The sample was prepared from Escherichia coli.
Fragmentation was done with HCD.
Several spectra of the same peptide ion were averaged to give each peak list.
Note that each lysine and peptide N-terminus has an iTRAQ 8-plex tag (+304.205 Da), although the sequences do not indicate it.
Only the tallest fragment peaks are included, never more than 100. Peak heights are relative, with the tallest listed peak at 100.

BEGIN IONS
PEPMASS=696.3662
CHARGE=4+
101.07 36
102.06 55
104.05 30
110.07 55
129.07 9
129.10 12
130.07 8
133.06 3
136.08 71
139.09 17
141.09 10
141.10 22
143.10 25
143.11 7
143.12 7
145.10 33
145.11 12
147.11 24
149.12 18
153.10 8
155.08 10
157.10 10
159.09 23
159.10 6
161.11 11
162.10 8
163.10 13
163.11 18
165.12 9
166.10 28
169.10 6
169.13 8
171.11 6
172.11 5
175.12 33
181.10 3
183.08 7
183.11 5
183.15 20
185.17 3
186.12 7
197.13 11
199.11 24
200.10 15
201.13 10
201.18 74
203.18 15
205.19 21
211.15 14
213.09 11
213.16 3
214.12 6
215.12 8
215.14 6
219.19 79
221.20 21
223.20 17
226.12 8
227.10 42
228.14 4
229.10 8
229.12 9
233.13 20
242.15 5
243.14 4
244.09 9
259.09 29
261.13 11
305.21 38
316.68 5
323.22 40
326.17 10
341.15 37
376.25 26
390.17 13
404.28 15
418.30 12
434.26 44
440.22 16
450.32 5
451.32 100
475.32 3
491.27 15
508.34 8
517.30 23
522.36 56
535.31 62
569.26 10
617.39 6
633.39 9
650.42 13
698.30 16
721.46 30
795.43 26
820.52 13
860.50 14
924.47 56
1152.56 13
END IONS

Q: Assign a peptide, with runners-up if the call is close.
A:
1. ETPYEPMPENVEEIVAQAK [confident]

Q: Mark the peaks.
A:
| m/z | ion |
|---|---|
| 101.07 | Q immonium |
| 102.06 | E immonium |
| 104.05 | M immonium |
| 136.08 | Y immonium |
| 305.21 | cleaved tag |
| 341.15 | internal-PEN |
| 390.17 | internal-PYE |
| 434.26 | b1 |
| 440.22 | internal-PENV |
| 451.32 | y1 |
| 517.30 | b2-H2O |
| 522.36 | y2 |
| 535.31 | b2 |
| 569.26 | internal-PENVE |
| 633.39 | y3-NH3 |
| 650.42 | y3 |
| 698.30 | internal-PENVEE |
| 721.46 | y4 |
| 795.43 | b4 |
| 820.52 | y5 |
| 924.47 | b5 |
| 1152.56 | b7 |

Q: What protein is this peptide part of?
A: Peptide transporter CstA (cstA, P15078), residues 680 to 698.

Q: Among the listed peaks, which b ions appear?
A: b1, b2, b4, b5 and b7.

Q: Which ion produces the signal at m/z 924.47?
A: Ion: b5. m/z: 924.47. Corresponds to the first 5 residues (ETPYE), charge 1+.